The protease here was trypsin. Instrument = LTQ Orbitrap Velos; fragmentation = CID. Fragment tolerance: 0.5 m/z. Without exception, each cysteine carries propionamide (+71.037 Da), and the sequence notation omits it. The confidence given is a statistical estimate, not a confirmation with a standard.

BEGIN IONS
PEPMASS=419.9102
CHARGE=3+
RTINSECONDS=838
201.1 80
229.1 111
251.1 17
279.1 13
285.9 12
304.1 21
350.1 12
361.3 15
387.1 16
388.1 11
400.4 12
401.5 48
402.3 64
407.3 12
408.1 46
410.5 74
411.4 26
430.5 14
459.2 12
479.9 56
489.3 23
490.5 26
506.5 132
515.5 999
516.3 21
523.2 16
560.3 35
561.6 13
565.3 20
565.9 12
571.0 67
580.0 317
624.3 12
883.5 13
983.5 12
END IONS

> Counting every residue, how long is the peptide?
Its length is 11 residues.

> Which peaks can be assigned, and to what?
479.9 = y8^2 | 515.5 = y9^2 | 580.0 = y10^2 | 229.1 = b2 | 983.5 = b9 | 506.5 = y9-H2O^2 | 571.0 = y10-H2O^2 | 201.1 = a2

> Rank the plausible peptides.
VEAVRDEALKK (very high, 99%)

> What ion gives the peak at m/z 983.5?
The ion b9 gives the peak at m/z 983.5; it corresponds to the first 9 residues (VEAVRDEAL), charge 1+.

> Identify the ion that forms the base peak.
The identity of the m/z 515.5 peak is y9^2: the last 9 residues (AVRDEALKK), charge 2+.

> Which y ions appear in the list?
y8, y9 and y10.

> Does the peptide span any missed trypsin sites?
Number missed: 2, directly after R5 and K10.